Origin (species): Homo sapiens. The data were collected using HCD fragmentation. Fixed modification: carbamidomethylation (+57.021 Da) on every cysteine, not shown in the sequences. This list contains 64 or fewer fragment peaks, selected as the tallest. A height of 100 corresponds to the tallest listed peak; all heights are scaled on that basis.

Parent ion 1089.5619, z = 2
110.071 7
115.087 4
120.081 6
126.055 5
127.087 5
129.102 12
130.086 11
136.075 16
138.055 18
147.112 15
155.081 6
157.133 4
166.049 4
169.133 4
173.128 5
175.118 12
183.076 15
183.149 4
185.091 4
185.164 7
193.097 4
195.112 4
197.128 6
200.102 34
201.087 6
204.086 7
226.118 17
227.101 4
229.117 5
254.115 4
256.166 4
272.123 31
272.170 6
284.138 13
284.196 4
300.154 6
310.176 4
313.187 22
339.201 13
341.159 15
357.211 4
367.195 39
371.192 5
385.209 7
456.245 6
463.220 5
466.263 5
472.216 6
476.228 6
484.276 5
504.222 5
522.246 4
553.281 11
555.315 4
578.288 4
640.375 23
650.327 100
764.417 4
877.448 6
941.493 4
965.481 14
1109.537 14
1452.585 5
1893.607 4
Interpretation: EAALVAIDYINQNLPWGYK
Confidence: 0.99
Molecular formula: C102H152N24O29; Calculated monoisotopic mass: 2177.1157 Da; Mass error: -3.0 ppm; Protein match: Alpha-2-HS-glycoprotein (AHSG, P02765); Position in protein: 39-57; Observed mass: 2177.109 Da; Order taken from the database: E1-A2, I7-Q12, N13-L14
What each peak is: y5 650.327 | y3 367.195 | b3 272.123 | immonium Y 136.075 | b2-H2O 183.076 | y1 147.112 | int. PWG 341.159 | int. PW 284.138 | y1-H2O 129.102 | y4 553.281 | y1-NH3 130.086 | b4 385.209 | y7 877.448 | b2 201.087 | int. AID 300.154 | b5-H2O 466.263 | int. PWGY 504.222 | b5 484.276 | int. AIDY 463.220 | int. ID 229.117 | int. AAL 256.166 | int. ALV 284.196 | a4 357.211 | y2 310.176 | b6 555.315 | b3-H2O 254.115